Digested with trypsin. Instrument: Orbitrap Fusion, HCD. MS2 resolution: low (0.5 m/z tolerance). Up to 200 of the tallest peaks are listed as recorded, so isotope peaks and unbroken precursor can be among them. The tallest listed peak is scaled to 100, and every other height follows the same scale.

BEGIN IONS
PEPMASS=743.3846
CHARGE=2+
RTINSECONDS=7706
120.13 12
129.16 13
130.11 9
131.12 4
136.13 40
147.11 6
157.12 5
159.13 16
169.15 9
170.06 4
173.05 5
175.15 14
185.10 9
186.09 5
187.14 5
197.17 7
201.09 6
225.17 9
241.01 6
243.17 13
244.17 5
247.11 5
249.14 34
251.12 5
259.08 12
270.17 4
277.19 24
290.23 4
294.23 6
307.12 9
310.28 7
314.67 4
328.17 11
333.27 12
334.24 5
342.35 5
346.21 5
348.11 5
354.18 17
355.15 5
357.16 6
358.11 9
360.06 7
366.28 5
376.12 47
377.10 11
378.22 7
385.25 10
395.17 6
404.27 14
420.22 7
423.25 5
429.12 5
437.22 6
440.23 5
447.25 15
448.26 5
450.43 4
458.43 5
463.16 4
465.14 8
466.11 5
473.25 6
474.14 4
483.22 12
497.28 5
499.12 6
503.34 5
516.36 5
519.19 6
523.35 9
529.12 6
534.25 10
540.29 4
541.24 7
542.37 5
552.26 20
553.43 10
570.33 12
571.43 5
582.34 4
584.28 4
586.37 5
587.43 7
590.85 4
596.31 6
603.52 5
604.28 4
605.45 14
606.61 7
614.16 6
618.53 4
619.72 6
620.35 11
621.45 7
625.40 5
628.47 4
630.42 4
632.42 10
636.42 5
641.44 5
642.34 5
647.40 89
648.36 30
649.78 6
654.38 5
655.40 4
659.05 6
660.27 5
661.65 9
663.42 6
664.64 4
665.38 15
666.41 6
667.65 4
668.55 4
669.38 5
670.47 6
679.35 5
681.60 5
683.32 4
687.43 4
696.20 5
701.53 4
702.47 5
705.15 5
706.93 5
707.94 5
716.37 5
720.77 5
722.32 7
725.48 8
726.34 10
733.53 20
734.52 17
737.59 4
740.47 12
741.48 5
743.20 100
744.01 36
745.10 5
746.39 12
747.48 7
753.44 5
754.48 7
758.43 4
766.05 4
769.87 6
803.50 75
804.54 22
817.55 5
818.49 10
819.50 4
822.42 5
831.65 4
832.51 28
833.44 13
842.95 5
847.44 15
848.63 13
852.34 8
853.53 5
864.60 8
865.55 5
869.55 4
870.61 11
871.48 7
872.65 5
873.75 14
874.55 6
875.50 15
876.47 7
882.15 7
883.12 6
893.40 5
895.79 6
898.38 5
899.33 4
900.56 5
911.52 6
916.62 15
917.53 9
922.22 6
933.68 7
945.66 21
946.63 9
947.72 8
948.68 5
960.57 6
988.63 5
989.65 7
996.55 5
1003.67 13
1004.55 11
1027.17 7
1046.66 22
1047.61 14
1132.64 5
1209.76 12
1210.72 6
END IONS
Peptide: (-17.03)-QLEESLGVPLFDR 99%
Formula: C67H104N16O22 | Monoisotopic mass: 1484.7511 Da | Precursor mass error: +2.4 ppm | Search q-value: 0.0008 | Measured neutral mass: 1484.755 Da | Stretches of unproven order: Q1-L2, P9-L10
Identified fragments: 120.13 [immonium F] | 157.12 [y1-H2O+] | 175.15 [y1+] | 197.17 [a2+] | 225.17 [b2+] | 290.23 [y2+] | 354.18 [b3+] | 355.15 [b3+ iso1] | 437.22 [y3+] | 465.14 [b4-H2O+] | 483.22 [b4+] | 552.26 [b5-H2O+] | 553.43 [b5-H2O+ iso1] | 570.33 [b5+] | 571.43 [b5+ iso1] | 647.40 [y5+] | 648.36 [y5+ iso1] | 665.38 [b6-H2O+] | 683.32 [b6+] | 740.47 [b7+] | 741.48 [b7+ iso1] | 746.39 [y6+] | 747.48 [y6+ iso1] | 803.50 [y7+] | 804.54 [y7+ iso1] | 822.42 [b8-NH3+] | 916.62 [y8+] | 917.53 [y8+ iso1] | 1003.67 [y9+] | 1004.55 [y9+ iso1] | 1132.64 [y10+]